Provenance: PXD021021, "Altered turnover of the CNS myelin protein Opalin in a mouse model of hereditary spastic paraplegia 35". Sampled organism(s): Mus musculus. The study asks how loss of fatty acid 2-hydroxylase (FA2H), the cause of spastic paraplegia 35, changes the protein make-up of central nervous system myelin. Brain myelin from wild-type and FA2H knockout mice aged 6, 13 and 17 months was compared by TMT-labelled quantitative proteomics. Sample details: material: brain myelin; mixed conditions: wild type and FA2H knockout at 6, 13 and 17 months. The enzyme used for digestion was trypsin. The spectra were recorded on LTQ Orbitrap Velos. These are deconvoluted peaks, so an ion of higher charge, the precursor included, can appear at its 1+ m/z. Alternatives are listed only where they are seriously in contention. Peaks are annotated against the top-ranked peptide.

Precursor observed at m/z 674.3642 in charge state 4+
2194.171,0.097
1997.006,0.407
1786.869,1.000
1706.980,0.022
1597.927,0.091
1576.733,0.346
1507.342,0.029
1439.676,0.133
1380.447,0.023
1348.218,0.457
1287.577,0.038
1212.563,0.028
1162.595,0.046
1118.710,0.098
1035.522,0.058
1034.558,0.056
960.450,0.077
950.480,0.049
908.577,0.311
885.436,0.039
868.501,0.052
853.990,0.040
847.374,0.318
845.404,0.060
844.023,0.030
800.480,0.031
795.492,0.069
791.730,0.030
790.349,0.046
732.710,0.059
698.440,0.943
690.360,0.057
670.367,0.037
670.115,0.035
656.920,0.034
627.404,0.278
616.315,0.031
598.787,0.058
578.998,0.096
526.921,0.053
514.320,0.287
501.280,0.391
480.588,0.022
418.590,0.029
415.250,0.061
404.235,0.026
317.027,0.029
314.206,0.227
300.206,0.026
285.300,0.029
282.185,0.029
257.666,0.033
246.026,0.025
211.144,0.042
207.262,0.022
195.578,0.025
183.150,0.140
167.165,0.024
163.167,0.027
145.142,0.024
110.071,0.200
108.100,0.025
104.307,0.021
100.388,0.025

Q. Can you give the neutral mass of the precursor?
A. Taking the proton mass 1.00728 off the m/z and then multiplying by 4 gives 2693.428 Da.

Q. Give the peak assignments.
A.
501.280 → y4
790.349 → y6
847.374 → y7
960.450 → y8
1439.676 → y13
1576.733 → y14
845.404 → y15^2+
1786.869 → y16
950.480 → y17^2+
1997.006 → y18
415.250 → b2
514.320 → b3
627.404 → b4
698.440 → b5
795.492 → b6
908.577 → b7
1118.710 → b9
1597.927 → b14
578.998 → b15^3+
2194.171 → b19
670.115 → parent-NH3^4+
183.150 → int PL-CO
211.144 → int PL
110.071 → immonium H
670.367 → parent-NH3^4+ isotope

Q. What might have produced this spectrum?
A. [TMT6plex]-GQVLAPLPIHGVADHLGC[Propionamide]DPQTR
How sure: 0.99
Also possible: none in contention

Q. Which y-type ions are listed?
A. y4, y6, y7, y8, y13, y14, y15, y16, y17 and y18.